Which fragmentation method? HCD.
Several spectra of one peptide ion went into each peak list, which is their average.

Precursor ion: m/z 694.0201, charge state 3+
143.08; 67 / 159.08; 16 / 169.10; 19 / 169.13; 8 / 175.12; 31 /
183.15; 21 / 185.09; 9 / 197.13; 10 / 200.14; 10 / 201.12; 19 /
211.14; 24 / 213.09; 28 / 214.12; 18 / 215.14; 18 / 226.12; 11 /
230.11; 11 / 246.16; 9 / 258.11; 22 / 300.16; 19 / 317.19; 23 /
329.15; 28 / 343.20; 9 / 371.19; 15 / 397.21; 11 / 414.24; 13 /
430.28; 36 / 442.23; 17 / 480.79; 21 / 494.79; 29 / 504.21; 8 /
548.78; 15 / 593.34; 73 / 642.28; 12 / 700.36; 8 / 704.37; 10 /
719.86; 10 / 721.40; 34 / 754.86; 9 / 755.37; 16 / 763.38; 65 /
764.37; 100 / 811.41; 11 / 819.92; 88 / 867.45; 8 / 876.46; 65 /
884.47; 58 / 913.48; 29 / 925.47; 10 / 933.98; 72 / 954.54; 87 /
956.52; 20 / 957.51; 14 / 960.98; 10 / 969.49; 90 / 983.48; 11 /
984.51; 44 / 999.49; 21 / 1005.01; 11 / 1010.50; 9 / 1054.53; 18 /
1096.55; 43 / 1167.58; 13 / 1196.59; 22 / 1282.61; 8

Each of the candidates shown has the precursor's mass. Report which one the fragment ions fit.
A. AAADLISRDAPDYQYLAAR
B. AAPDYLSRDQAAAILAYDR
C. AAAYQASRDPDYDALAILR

A. b and y ion matches: 26 for A, 4 for B and 6 for C.

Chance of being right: 0.99
Peak labels:
| m/z | ion |
|---|---|
| 175.12 | y1 |
| 246.16 | y2 |
| 317.19 | y3 |
| 430.28 | y4 |
| 593.34 | y5 |
| 721.40 | y6 |
| 884.47 | y7 |
| 999.49 | y8 |
| 1096.55 | y9 |
| 548.78 | y9++ |
| 1167.58 | y10 |
| 1282.61 | y11 |
| 719.86 | y12++ |
| 763.38 | y13++ |
| 819.92 | y14++ |
| 876.46 | y15++ |
| 933.98 | y16++ |
| 969.49 | y17++ |
| 1005.01 | y18++ |
| 143.08 | b2 |
| 214.12 | b3 |
| 329.15 | b4 |
| 442.23 | b5 |
| 913.48 | b9 |
| 984.51 | b10 |
| 1196.59 | b12 |
| 704.37 | y6-NH3 |
| 867.45 | y7-NH3 |
| 754.86 | y13-NH3++ |
| 811.41 | y14-NH3++ |
| 925.47 | y16-NH3++ |
| 960.98 | y17-NH3++ |
| 414.24 | a5 |
| 956.52 | a10 |
| 169.10 | int. AP |
| 185.09 | int. PD-CO |
| 201.12 | int. IS |
| 213.09 | int. PD |
| 258.11 | int. AAD |
| 300.16 | int. ADL |
| 371.19 | int. AADL |
| 504.21 | int. PDYQ |